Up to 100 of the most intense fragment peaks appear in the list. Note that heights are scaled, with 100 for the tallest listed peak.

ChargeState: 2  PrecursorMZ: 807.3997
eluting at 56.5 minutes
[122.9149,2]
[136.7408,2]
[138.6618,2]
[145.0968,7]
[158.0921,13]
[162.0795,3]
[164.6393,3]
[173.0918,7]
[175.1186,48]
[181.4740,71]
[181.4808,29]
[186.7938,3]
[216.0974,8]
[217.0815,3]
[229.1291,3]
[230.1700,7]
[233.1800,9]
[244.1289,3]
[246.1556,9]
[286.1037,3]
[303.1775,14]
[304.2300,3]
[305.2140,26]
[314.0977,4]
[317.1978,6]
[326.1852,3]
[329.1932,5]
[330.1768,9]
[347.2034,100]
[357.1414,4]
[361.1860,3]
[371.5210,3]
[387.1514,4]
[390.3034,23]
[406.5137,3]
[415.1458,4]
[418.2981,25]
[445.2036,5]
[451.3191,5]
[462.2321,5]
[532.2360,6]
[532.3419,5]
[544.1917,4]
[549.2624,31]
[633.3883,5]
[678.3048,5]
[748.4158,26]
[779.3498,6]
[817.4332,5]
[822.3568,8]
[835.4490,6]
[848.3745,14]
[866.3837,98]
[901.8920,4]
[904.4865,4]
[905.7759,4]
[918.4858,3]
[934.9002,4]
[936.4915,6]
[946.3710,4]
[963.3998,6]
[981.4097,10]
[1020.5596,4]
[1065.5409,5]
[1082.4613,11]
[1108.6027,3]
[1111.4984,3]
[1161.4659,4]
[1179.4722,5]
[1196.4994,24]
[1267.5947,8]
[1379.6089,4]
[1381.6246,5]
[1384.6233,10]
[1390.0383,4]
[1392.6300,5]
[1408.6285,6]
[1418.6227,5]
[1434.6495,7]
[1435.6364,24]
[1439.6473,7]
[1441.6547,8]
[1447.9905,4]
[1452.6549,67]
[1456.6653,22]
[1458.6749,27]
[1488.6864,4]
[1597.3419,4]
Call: (tmtpro)-INTDSTESDTAR
Match probability: 0.99
Runners-up: none
Mods: a TMTpro tag on the N-terminus; Chemical formula: C58[13C]7H109N17[15N]2O28; Calculated monoisotopic mass: 1612.7865 Da; Precursor mass error: -1.0 ppm; Backbone bonds with an ion: 11 of 11; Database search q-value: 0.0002; Protein's organism: Mus musculus; Residues whose order the peaks leave open: none
Marked peaks: y1 (175.1186), y2 (246.1556), y3 (347.2034), y4 (462.2321), y5 (549.2624), y6 (678.3048), y7 (779.3498), y8 (866.3837), y9 (981.4097), y10 (1082.4613), y11 (1196.4994), b1 (418.2981), b2 (532.3419), b3 (633.3883), b4 (748.4158), b5 (835.4490), b6 (936.4915), b7 (1065.5409), b9 (1267.5947), y1-NH3 (158.0921), y2-NH3 (229.1291), y3-H2O (329.1932), y3-NH3 (330.1768), y4-NH3 (445.2036), y5-NH3 (532.2360), y8-H2O (848.3745), y9-H2O (963.3998), y11-NH3 (1179.4722), b5-H2O (817.4332), b6-H2O (918.4858), a1 (390.3034), internal-TA-CO (145.0968), internal-TA (173.0918), internal-NT (216.0974), internal-TD (217.0815), tag ion (305.2140)

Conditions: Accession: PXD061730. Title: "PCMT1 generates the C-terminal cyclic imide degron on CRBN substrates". Organisms in this study: Homo sapiens and Mus musculus. Sample details: run type: fraction series; material: hippocampus; tmt channels: wild type and Crbn knockout mice (4 each); fraction: 4. Digestion protease: trypsin. Recorded with HCD fragmentation (instrument: Orbitrap Eclipse).